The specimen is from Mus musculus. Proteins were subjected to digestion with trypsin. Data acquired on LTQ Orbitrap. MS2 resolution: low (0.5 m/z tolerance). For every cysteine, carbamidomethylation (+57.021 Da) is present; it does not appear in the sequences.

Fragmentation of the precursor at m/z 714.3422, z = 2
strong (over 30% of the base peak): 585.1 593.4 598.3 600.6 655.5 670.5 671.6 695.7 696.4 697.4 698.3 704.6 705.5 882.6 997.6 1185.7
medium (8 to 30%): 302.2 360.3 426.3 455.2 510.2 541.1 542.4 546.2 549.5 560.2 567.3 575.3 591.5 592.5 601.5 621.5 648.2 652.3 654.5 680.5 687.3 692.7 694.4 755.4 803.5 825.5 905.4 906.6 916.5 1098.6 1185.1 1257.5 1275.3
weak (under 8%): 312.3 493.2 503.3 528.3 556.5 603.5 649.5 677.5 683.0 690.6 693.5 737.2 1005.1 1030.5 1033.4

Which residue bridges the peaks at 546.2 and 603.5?
Delta = 57.3; match: glycine (G) (residue mass 57.0).

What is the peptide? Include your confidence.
{"EISTDGLGGGDCLK(+6)": "secure"}

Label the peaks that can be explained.
ion	m/z
y12(2+)	593.4
y6	655.5
y9	882.6
y12	1185.7
y10	997.6
y5	598.3
a6	575.3
y8	825.5
y4 or y11-H2O(2+)	541.1
y3	426.3
y11	1098.6
b5	546.2
b13-H2O	1257.5
b8-H2O	755.4
y7-H2O	694.4
a3	302.2
b6	603.5
b5-H2O	528.3
b3-H2O	312.3

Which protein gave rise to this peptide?
1-acyl-sn-glycerol-3-phosphate acyltransferase alpha (Agpat1, O35083), residues 262 to 275.

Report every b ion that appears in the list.
b5 and b6.